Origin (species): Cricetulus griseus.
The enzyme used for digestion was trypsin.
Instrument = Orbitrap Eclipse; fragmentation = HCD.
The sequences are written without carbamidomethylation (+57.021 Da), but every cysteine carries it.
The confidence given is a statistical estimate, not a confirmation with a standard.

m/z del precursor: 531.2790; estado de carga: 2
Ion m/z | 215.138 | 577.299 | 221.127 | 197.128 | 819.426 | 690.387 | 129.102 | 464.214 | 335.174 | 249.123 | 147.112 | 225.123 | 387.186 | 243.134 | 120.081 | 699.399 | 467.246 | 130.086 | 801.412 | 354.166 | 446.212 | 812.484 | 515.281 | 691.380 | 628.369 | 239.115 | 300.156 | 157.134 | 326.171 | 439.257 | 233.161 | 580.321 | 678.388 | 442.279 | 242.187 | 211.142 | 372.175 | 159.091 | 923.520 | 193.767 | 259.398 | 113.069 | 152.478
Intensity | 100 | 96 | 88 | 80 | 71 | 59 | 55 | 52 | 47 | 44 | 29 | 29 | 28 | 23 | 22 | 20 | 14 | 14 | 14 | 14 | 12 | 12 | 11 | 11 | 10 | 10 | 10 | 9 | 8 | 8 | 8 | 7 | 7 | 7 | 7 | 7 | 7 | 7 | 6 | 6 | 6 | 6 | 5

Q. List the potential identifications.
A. ELEIIEGMK
Est. probability: 99%

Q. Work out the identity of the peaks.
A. y1-H2O at 129.102; y1-NH3 at 130.086; y1 at 147.112; a2 at 215.138; b2-H2O at 225.123; b2 at 243.134; internal IEG at 300.156; y3 at 335.174; b3-H2O at 354.166; b3 at 372.175; y4 at 464.214; b4-H2O at 467.246; y5 at 577.299; y6 at 690.387; y7-H2O at 801.412; y7 at 819.426

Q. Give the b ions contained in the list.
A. b2 and b3.

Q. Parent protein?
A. 60 kDa heat shock protein, mitochondrial (HSPD1, P18687), residues 210 to 218 (shared; other genes: 4).

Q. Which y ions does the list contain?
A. y1, y3, y4, y5, y6 and y7.